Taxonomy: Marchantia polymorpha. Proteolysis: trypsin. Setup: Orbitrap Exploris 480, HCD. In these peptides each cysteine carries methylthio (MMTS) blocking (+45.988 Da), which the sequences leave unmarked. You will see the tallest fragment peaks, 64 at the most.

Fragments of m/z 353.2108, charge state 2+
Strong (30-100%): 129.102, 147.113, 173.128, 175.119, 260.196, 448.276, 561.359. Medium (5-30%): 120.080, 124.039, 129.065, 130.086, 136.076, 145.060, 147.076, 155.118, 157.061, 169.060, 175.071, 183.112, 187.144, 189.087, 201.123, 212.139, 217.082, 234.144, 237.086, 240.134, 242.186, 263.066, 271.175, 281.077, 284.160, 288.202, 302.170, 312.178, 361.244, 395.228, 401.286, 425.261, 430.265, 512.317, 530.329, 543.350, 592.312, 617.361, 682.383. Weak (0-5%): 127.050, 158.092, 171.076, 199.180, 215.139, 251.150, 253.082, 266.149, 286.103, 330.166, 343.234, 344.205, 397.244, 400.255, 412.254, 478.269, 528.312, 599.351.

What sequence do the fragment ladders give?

The neutral mass is 704.407 Da for the 2+ precursor at m/z 353.2108.

y fragments, read from the C-terminus, starting with one water and one proton (19.018):
y1 147.113: +128.095 = K
y2 260.196: +113.083 = L/I
y3 361.244: +101.048 = T
y4 448.276: +87.032 = S
y5 561.359: +113.083 = L/I
Last y ion to whole peptide (MH+): 144.06 = possibly G + S

That gives <144.06>LSTLK; these steps do not settle the rest. I and L are not distinguished.

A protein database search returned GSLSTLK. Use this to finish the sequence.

144.06 = GS (calculated 144.053)
Peptide mass: 704.407 Da (calculated).

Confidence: 0.99
Fragment matches: 448.276 y4; 147.113 y1; 561.359 y5; 260.196 y2; 129.102 y1-H2O; 145.060 b2; 284.160 int LST-H2O; 130.086 y1-NH3; 361.244 y3; 240.134 b3-H2O; 430.265 y4-H2O; 302.170 int LST; 242.186 y2-H2O; 543.350 y5-H2O; 343.234 y3-H2O; 127.050 b2-H2O; 344.205 precursor-H2O++